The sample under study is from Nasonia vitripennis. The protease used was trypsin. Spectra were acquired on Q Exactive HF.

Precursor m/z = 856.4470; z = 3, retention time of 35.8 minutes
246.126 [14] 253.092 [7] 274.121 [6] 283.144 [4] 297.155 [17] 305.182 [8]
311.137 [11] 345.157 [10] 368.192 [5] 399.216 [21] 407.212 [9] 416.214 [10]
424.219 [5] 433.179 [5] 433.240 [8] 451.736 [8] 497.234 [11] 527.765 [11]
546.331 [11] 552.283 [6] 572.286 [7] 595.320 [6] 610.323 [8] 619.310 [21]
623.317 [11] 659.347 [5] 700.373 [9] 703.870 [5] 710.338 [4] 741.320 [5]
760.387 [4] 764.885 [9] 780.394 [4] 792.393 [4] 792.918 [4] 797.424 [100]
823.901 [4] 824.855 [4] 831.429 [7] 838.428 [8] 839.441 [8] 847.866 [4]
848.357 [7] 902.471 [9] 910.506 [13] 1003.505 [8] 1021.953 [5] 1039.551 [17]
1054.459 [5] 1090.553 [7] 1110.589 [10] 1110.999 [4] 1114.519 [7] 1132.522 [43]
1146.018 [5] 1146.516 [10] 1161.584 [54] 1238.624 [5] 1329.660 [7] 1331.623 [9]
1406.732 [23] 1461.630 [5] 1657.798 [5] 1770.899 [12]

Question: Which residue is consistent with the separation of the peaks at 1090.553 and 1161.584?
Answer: Gap: 71.031 | Match: alanine (A) | Residue mass: 71.037

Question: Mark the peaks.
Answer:
- y6, 700.373
- y7, 797.424
- y7^2, 399.216
- y8, 910.506
- y9, 1039.551
- y10, 1110.589
- y13, 1406.732
- y13^2, 703.870
- b7, 659.347
- b8, 760.387
- b9, 831.429
- b9^2, 416.214
- b10, 902.471
- b10^2, 451.736
- b11, 1003.505
- b12, 1090.553
- b13, 1161.584
- b15, 1329.660
- b17^2, 764.885
- b18, 1657.798
- b19, 1770.899
- y7-17, 780.394
- b9-18^2, 407.212
- b13-18^2, 572.286
- int PAQ, 297.155
- int APAQ, 368.192
- int PAQAE, 497.234
- int PPAQQT, 623.317

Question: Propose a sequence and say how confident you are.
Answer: RTSTAAATAATSAPAQAELPPAQQTR
ID confidence: very high
Alternative assignments: none found

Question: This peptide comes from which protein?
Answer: Proline dehydrogenase (A0A7M7QMS9), residues 23 to 48 (shared; other genes: 1).

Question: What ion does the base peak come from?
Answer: m/z 797.424: y7, the last 7 residues (PPAQQTR), charge 1+.

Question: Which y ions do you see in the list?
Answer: y6, y7, y8, y9, y10 and y13.